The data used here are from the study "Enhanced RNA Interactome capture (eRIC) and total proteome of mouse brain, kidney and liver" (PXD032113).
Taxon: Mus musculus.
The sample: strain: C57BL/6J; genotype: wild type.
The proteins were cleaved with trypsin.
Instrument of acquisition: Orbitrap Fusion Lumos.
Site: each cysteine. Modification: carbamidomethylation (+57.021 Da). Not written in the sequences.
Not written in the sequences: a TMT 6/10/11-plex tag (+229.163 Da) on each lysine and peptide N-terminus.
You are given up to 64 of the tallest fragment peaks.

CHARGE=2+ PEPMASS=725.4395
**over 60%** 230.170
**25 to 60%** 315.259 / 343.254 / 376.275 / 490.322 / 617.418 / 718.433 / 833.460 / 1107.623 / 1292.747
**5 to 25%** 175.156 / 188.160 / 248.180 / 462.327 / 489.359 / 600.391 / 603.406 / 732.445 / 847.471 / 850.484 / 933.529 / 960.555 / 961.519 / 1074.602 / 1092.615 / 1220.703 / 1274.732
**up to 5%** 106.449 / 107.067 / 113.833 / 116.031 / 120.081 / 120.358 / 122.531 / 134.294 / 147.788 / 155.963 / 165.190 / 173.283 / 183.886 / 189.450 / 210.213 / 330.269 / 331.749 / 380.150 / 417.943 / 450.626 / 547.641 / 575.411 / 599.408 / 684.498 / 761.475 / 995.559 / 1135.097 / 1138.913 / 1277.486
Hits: {"LFLDDQLK": "99%"}
Error: -0.0 ppm; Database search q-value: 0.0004; Protein match: Nesprin-2 (Syne2, Q6ZWQ0); Taxon: Mus musculus
Fragment annotation:
- y1, 376.275
- y2, 489.359
- y3, 617.418
- y4, 732.445
- y5, 847.471
- y6, 960.555
- y7, 1107.623
- b1, 343.254
- b2, 490.322
- b3, 603.406
- b4, 718.433
- b5, 833.460
- b6, 961.519
- b7, 1074.602
- y3-H2O, 599.408
- y3-NH3, 600.391
- a1, 315.259
- a2, 462.327
- a3, 575.411
- a6, 933.529
- imm F, 120.081
- intact tag, 230.170